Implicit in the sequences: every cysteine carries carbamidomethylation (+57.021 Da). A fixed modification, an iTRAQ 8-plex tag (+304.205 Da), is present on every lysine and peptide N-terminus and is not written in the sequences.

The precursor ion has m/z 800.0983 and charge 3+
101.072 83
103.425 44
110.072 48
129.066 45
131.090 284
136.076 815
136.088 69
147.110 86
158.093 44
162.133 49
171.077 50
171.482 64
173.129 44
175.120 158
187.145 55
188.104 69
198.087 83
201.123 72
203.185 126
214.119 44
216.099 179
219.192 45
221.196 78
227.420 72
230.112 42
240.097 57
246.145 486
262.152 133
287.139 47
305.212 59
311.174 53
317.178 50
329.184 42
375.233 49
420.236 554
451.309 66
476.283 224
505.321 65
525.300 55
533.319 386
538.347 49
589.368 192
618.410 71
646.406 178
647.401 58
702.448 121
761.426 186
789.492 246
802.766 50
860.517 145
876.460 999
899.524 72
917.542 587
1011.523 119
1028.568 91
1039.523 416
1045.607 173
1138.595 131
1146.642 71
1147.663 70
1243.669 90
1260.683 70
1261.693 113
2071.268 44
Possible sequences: {"DLLDDYVNTQGASLLTLSR": "99%"}
Chemical formula: C97[13C]7H172N27[15N]O36
Bonds covered: 18 of 18
Source protein: Plasminogen (PLG, Q7M323)
Position in protein: 1-19
Species: Capra hircus
Measured neutral mass: 2397.273 Da
Order not shown by the fragments: none
Peak identities: y1 at 175.120 | y2 at 262.152 | y3 at 375.233 | y4 at 476.283 | y5 at 589.368 | y6 at 702.448 | y7 at 789.492 | y8 at 860.517 | y9 at 917.542 | y10 at 1045.607 | y11 at 1146.642 | y12 at 1260.683 | b1 at 420.236 | b2 at 533.319 | b3 at 646.406 | b4 at 761.426 | b5 at 876.460 | b6 at 1039.523 | b7 at 1138.595 | y1-NH3 at 158.093 | y9-H2O at 899.524 | y10-NH3 at 1028.568 | y12-NH3 at 1243.669 | a2 at 505.321 | a3 at 618.410 | a6 at 1011.523 | GA internal at 129.066 | SL-CO internal at 173.129 | NT-CO internal at 188.104 | NT-H2O internal at 198.087 | SL internal at 201.123 | VN internal at 214.119 | NT internal at 216.099 | TQ internal at 230.112 | imm Q at 101.072 | imm Y at 136.076 | tag ion at 305.212

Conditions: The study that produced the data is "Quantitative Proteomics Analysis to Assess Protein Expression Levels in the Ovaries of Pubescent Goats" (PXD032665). Organism of origin: Capra hircus. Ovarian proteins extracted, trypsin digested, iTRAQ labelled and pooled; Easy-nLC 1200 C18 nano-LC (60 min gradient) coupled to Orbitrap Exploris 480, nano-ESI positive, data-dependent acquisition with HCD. Experimental condition: strain: Anhui white goat; material: ovary; itraq mix: prepubertal and pubertal ovaries. The protease here was trypsin.